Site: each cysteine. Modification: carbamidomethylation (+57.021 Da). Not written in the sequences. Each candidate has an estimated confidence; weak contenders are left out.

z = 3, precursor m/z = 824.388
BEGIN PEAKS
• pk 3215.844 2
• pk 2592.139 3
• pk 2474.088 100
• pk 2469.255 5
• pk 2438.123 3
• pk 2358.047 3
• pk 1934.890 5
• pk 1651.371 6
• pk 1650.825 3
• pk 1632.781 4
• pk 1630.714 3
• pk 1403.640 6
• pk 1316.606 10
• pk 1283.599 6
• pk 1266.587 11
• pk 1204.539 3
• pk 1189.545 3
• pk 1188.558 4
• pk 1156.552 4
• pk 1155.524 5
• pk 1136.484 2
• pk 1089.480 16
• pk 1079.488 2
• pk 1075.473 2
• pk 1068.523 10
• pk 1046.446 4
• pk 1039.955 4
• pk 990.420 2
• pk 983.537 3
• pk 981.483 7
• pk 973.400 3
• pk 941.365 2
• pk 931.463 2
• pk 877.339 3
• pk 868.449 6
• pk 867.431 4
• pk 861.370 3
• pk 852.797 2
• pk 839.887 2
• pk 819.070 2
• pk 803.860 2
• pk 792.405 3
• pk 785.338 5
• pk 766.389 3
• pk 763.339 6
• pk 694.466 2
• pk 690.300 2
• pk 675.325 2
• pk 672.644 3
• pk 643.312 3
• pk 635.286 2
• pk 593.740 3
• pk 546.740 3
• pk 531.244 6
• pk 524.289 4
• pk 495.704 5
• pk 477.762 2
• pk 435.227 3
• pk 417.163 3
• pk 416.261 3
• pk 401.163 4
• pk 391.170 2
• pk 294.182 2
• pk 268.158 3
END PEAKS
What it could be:
* ICCRVN(deam)GEVVQSSNTNQMVFK: 90%
Molecular formula: C101H167N31O35S3 | Monoisotopic mass: 2470.1403 Da | Intensity explained: 33% | From protein: Oxaloacetate tautomerase Fahd2a, mitochondrial (Fahd2a, Q3TC72) | Protein positions: 234-254 | Precursor neutral mass: 2470.142 Da | Order taken from the database: C2-G7, N16-Q17, F20-K21
Fragment annotation: y(2) (294.182) | int(VN(deam)GE) (401.163) | b(8)++ (495.704) | y(4) (524.289) | y(6) (766.389) | b(7) (861.370) | y(7) (867.431) | b(8)-NH3 (973.400) | y(8) (981.483) | b(8) (990.420) | b(18)++ (1039.955) | y(9) (1068.523) | b(9) (1089.480) | y(10) (1155.524) | b(10) (1188.558) | y(11)-NH3 (1266.587) | y(11) (1283.599) | b(11) (1316.606) | b(12) (1403.640) | y(20) (2358.047)

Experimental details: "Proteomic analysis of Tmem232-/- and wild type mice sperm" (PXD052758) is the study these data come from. The sample under study is from Mus musculus. Recorded for this sample: material: sperm from caudal epididymis; time: 8 weeks old; multiplexed genotypes: Tmem232 knockout and wild type. Peptides were produced with trypsin as the protease. Acquisition was done on timsTOF Pro. The software merged each recognised isotope cluster into one peak at charge 1.